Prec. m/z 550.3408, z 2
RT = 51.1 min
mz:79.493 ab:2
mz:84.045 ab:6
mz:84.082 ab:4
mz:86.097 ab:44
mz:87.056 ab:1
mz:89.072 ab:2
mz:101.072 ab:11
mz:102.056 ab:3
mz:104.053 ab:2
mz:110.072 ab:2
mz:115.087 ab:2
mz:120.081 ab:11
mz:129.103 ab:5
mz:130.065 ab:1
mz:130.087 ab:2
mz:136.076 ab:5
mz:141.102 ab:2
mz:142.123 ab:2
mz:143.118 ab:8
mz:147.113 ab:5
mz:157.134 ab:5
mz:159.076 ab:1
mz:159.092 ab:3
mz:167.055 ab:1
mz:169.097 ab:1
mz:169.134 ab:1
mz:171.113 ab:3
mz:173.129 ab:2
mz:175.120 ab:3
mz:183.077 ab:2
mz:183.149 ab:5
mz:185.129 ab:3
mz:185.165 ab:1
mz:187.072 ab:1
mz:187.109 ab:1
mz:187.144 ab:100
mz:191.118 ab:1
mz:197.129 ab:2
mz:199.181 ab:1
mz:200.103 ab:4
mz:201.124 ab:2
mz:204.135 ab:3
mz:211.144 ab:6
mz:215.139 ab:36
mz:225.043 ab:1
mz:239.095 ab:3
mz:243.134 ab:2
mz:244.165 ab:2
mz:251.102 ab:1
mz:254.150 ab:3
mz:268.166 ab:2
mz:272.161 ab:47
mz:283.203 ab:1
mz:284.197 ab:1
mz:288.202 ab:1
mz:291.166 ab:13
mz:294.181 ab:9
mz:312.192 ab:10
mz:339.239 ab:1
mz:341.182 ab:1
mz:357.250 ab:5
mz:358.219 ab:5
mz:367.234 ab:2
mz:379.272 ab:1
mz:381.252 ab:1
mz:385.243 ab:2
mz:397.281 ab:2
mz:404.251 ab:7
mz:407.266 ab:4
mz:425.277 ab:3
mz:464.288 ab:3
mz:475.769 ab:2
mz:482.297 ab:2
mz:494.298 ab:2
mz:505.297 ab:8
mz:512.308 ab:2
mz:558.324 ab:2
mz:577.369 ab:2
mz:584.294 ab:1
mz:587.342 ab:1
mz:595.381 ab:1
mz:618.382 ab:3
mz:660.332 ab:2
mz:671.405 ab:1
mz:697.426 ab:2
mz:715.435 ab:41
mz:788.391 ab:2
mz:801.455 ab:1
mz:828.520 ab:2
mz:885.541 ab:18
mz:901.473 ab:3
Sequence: TLGLPLTISGK 99%
Chemical formula: C50H90N12O15
Mass error: +2.0 ppm
Matched intensity: 78%
Cleavages seen: 9 of 10
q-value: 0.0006
Measured neutral mass: 1098.667 Da
Peptide ends: one end was not made by the enzyme
Order taken from the database: T1-L2
Fragment annotation:
84.082,immonium K-NH3
86.097,immonium L/I
129.103,y1-H2O
130.087,y1-NH3
143.118,LG-CO internal
147.113,y1
171.113,LG internal
173.129,IS-CO internal
183.149,LP-CO internal
187.109,y2-NH3
187.144,a2
197.129,b2-H2O
201.124,IS internal
204.135,y2
211.144,LP internal
215.139,b2
244.165,a3
254.150,b3-H2O
268.166,GLP internal
272.161,b3
284.197,LGL internal
291.166,y3
294.181,PLT-H2O internal
312.192,PLT internal
357.250,a4
358.219,y7(2+)
367.234,b4-H2O
381.252,LGLP internal
385.243,b4
404.251,y4
425.277,LPLT internal
464.288,b5-H2O
482.297,b5
505.297,y5
512.308,PLTIS internal
577.369,b6-H2O
595.381,b6
618.382,y6
697.426,y7-H2O
715.435,y7
828.520,y8
885.541,y9

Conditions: Digest: trypsin. Fragmentation: HCD.